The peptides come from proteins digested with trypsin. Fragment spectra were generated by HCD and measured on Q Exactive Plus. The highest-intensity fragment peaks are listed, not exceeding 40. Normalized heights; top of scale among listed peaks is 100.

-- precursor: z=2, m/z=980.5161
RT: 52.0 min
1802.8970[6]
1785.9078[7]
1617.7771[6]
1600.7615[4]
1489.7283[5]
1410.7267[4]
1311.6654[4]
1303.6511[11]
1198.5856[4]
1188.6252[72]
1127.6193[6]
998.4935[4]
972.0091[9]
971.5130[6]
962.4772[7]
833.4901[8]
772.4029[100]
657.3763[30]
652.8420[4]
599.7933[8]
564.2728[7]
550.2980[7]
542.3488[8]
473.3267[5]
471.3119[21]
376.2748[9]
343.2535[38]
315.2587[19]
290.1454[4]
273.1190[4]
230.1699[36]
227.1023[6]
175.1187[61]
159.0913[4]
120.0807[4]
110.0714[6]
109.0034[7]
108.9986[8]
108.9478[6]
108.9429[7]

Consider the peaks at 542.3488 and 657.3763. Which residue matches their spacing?
gap=115.0275; residue=aspartate (D); residue mass=115.0269

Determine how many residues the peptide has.
Residue count: 15.

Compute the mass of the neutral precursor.
Result 1959.018 Da; calc: (m/z − 1.00728) × 2.

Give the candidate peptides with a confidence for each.
[TMT6plex]-IQADDPEEALVFLDR, probability 99%

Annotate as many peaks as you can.
- 120.0807: imm F
- 175.1187: y1+
- 227.1023: int(PE)
- 230.1699: tag ion
- 273.1190: y2-NH3+
- 290.1454: y2+
- 315.2587: a1+
- 343.2535: b1+
- 471.3119: b2+
- 542.3488: b3+
- 550.2980: y4+
- 657.3763: b4+
- 772.4029: b5+
- 833.4901: y7+
- 971.5130: precursor-H2O++
- 972.0091: precursor-NH3++
- 998.4935: b7+
- 1188.6252: y10+
- 1198.5856: b9+
- 1303.6511: y11+
- 1311.6654: b10+
- 1410.7267: b11+
- 1489.7283: y13+
- 1617.7771: y14+
- 1785.9078: b14+

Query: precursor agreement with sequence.
We calculate m/z 980.5149, so the error is +1.2 ppm.